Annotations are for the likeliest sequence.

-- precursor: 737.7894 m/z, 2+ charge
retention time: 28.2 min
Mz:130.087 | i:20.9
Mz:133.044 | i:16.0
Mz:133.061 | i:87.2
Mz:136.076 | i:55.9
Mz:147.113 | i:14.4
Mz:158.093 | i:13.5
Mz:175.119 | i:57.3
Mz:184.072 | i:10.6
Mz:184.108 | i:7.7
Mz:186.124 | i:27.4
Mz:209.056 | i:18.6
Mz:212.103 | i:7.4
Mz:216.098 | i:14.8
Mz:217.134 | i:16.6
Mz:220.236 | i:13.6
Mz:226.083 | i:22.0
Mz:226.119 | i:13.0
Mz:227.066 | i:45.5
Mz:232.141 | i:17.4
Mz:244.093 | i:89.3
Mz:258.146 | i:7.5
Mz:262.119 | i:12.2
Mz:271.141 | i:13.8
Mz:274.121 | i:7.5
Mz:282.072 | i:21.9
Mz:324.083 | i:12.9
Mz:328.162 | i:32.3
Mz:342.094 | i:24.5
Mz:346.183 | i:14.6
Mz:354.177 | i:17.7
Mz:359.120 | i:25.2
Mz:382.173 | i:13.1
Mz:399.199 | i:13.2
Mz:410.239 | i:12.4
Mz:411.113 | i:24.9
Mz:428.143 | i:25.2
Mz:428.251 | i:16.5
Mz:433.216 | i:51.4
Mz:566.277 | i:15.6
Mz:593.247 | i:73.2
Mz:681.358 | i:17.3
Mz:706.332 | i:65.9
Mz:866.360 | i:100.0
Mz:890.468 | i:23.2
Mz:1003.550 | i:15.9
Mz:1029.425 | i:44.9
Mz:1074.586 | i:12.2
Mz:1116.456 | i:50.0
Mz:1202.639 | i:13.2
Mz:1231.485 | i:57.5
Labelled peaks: y1 175.119, y2 232.141, y3 346.183, y4 433.216, y5 593.247, y6 706.332, y7 866.360, y8 1029.425, y9 1116.456, y10 1231.485, b2 244.093, b3 359.120, y1-NH3 158.093, b2-H2O 226.083, b2-NH3 227.066, b3-NH3 342.094, b4-H2O 428.143, a2 216.098, int C(cam)L 274.121, imm(C(cam)) 133.044, imm(Y) 136.076
Interpretation: DQDSYC(cam)LC(cam)SNGR 99%
Chemical formula: C56H87N19O24S2
Monoisotopic mass: 1473.5613 Da
Precursor mass error: +2.0 ppm
Explained intensity: 62%
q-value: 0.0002
Protein: Alpha-2-macroglobulin (A2M, F6QAD8)
Neutral mass: 1473.564 Da
Residues the ladder does not order: D1-Q2

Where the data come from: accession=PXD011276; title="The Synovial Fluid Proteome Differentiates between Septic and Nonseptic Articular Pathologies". Sample from Equus caballus. Conditions of this sample: material: synovial fluid; health: osteoarthritis; extract: ProteoMiner low-abundance protein enrichment, on-bead tryptic digest. The proteins were cleaved with trypsin. Instrument for these spectra: Q Exactive.